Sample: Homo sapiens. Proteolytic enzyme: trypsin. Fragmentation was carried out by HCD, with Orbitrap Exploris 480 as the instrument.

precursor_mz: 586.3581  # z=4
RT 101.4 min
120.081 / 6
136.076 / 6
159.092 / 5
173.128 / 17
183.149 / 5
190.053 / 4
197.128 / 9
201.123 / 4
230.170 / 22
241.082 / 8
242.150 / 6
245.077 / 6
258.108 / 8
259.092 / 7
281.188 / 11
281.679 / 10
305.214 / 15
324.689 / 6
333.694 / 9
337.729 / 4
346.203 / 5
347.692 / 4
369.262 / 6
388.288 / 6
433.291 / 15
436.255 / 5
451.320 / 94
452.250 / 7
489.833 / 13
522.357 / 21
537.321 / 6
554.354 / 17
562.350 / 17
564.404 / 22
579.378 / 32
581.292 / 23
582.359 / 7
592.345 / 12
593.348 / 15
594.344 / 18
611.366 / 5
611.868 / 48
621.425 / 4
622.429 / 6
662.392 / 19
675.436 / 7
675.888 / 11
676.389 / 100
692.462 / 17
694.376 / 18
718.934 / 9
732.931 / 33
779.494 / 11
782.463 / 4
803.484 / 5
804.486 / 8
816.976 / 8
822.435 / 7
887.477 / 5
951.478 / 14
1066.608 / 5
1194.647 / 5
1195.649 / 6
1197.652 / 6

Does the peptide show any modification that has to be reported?
Yes. Modification(s): a TMTpro tag on the N-terminus, a TMTpro tag on K1 and a TMTpro tag on K12.

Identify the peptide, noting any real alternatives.
#1 [+304.2071]-K[+304.2071]QLEDELVSLQK[+304.2071], probability 99%

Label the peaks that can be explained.
173.128 internal-SL-CO, 201.123 internal-SL, 242.150 internal-QL, 245.077 internal-ED, 281.679 y2-NH3++, 305.214 tag ion, 369.262 b1++, 433.291 b2++, 451.320 y1, 489.833 b3++, 554.354 b4++, 562.350 y2-NH3, 579.378 y2, 611.868 b5++, 675.436 y3-NH3, 676.389 b6++, 692.462 y3, 732.931 b7++, 779.494 y4, 782.463 b8++, 816.976 b9-H2O++

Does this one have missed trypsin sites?
1 missed: after K1.